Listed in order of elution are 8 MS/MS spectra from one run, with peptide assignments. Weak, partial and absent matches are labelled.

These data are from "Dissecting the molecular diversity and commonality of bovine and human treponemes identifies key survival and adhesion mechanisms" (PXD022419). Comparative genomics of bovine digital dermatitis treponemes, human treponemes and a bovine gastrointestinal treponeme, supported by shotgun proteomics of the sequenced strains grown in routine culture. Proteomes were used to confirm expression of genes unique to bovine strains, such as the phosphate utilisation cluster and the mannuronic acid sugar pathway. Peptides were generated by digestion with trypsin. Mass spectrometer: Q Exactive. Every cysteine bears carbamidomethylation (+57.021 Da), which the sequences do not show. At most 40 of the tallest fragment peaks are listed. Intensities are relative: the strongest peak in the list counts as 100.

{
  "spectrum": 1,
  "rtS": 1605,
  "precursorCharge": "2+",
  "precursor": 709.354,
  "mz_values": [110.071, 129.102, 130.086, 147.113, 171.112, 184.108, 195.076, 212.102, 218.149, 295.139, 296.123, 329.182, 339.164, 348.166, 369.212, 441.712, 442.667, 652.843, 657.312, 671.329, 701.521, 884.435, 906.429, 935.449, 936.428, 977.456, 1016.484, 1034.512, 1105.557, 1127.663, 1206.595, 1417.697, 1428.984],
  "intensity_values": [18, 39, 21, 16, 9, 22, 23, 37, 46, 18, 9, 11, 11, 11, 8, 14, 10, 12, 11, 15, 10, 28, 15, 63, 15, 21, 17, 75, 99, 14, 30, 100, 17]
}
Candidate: NPTAVAVSHATEAK with a sodium ion in place of a proton (+21.982 Da) (unlocalised) [40%]
Peak labels:
147.11	y1
218.15	y2
935.45	y9
1034.51	y10
1105.56	y11
1206.60	y12
212.10	b2
129.10	y1-H2O
130.09	y1-NH3
195.08	b2-NH3
295.14	b3-H2O
296.12	b3-NH3
184.11	a2
1417.70	precursor
171.11	AV internal
369.21	PTAV internal
110.07	immonium H

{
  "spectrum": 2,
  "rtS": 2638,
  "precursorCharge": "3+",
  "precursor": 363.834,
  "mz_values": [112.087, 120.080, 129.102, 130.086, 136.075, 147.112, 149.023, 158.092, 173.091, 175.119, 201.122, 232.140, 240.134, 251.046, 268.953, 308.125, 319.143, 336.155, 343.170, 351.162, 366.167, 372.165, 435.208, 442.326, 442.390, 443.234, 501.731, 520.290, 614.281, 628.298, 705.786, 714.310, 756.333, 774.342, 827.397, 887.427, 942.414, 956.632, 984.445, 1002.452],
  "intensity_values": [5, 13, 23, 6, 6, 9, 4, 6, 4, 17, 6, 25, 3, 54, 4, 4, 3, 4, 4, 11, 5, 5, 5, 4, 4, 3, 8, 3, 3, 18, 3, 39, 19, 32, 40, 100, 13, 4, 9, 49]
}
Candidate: SDIVYIEGR plus a calcium ion in place of two protons (+37.947 Da), site not determined [85%]
Peak labels:
175.12	y1
232.14	y2
774.34	y6
887.43	y7
1002.45	y8
501.73	y8²⁺
158.09	y1-NH3
756.33	y6-H2O
435.21	y7-H2O²⁺
984.45	y8-H2O
112.09	immonium R-NH3
136.08	immonium Y

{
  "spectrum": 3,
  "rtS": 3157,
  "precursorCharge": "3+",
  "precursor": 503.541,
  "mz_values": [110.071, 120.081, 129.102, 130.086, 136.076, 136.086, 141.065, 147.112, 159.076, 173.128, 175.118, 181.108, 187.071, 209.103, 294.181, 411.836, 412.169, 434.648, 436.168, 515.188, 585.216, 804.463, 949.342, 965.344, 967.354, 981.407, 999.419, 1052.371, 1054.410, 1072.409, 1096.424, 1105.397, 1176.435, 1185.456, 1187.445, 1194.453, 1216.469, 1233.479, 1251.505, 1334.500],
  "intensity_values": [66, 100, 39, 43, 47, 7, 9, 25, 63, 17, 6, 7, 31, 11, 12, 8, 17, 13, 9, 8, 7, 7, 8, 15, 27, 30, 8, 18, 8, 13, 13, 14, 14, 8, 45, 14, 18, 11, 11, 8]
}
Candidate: DAAHDGGSFVGYFK with a calcium ion in place of two protons (+37.947 Da) (unlocalised) [40%]
Peak labels:
147.11	y1
294.18	y2
1251.51	y11
187.07	b2
1052.37	b11
129.10	y1-H2O
130.09	y1-NH3
159.08	a2
181.11	AH-CO internal
209.10	AH internal
110.07	immonium H
120.08	immonium F
136.08	immonium Y

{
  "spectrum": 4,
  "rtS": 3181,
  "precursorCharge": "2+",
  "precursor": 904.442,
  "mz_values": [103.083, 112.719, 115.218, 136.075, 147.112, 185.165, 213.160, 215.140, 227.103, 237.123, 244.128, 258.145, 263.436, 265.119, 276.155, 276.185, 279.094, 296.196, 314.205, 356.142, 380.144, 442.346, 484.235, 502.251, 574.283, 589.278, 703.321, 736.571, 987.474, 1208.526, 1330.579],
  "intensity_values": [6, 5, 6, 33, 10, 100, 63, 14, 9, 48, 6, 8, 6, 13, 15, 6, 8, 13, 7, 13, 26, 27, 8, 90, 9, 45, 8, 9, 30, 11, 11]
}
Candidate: VLTYDLDGNLNSPEEK with an M+1 precursor [99%]
Mods: none; Formula: C78H123N19O30; Backbone bonds with an ion: 8 of 15
Peak labels:
147.11	y1
276.16	y2
502.25	y4
589.28	y5
703.32	y6
987.47	y9
213.16	b2
314.21	b3
258.15	y2-H2O
484.24	y4-H2O
296.20	b3-H2O
574.28	b5-H2O
185.17	a2
215.14	LT internal
227.10	PE internal
237.12	TY-CO internal
265.12	TY internal
279.09	YD internal
356.14	PEE internal
380.14	TYD internal
136.08	immonium Y

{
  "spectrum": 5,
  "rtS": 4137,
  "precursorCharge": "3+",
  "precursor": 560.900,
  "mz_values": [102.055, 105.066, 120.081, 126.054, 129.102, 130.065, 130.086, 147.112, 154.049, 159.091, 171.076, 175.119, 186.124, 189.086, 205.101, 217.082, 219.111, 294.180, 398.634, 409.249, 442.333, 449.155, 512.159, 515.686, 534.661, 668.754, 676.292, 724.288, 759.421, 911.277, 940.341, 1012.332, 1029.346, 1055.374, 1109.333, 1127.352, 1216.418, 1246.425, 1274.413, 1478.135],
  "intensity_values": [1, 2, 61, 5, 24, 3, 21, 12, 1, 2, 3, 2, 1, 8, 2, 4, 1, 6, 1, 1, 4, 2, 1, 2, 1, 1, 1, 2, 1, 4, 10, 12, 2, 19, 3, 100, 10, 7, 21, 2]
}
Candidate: SENVWENDDFIFK plus a calcium ion in place of two protons (+37.947 Da), site not determined [90%]
Peak labels:
147.11	y1
294.18	y2
217.08	b2
1012.33	b8
1127.35	b9
1274.41	b10
129.10	y1-H2O
130.09	y1-NH3
724.29	y11-NH3²⁺
1109.33	b9-H2O
189.09	a2
1246.43	a10
102.06	immonium E
120.08	immonium F
159.09	immonium W

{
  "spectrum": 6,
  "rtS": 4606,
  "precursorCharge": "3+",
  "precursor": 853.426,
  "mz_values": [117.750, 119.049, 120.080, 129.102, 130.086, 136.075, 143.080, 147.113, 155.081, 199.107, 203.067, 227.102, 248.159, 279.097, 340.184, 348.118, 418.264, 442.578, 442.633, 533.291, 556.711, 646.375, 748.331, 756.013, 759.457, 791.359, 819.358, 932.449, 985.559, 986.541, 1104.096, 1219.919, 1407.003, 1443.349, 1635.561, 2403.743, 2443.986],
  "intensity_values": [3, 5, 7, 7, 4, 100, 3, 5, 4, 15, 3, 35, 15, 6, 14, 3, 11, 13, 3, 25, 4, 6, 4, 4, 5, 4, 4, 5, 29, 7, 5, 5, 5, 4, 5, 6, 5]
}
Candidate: AAGYADQAAIYDSYLPEILN(+0.98)AVTK [90%]
Mods: deamidation on N20; Formula: C116H176N26O39; Backbone bonds with an ion: 11 of 23
Peak labels:
147.11	y1
248.16	y2
418.26	y4
533.29	y5
646.38	y6
759.46	y7
985.56	y9
143.08	b2
748.33	b8
819.36	b9
932.45	b10
129.10	y1-H2O
130.09	y1-NH3
199.11	PE-CO internal
203.07	DS internal
227.10	PE internal
279.10	YD internal
340.18	LPE internal
136.08	immonium Y

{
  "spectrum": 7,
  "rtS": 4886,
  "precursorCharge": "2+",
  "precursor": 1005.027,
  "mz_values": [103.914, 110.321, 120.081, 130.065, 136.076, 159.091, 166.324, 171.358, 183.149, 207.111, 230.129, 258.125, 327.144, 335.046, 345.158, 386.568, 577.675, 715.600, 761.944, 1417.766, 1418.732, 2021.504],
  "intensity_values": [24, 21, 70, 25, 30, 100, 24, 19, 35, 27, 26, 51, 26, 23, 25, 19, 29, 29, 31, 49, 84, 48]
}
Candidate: WASFVPIEEGTLSLSMLK with an M+1 precursor [60%]
Peak labels:
1417.77	y13
258.13	b2
345.16	b3
327.14	b3-H2O
230.13	a2
120.08	immonium F
159.09	immonium W

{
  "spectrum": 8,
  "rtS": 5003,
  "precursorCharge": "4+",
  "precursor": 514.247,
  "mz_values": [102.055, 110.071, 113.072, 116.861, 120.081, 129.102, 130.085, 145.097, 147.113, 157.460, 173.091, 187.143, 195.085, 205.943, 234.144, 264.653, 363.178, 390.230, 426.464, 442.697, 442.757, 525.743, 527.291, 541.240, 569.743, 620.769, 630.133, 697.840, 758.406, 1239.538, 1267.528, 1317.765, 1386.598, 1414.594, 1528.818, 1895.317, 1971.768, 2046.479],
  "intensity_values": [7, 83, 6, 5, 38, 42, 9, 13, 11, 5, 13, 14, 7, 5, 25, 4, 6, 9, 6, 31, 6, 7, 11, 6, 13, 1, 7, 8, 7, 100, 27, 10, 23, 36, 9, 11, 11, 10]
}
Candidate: ATLDGMANVLNEFLHGVSK with a calcium ion in place of two protons (+37.947 Da); the site is not settled [40%]
Peak labels:
147.11	y1
234.14	y2
390.23	y4
527.29	y5
697.84	y12²⁺
173.09	b2
1267.53	b12
1414.59	b13
129.10	y1-H2O
130.09	y1-NH3
525.74	y9-H2O²⁺
145.10	a2
1239.54	a12
1386.60	a13
195.09	HG internal
110.07	immonium H
120.08	immonium F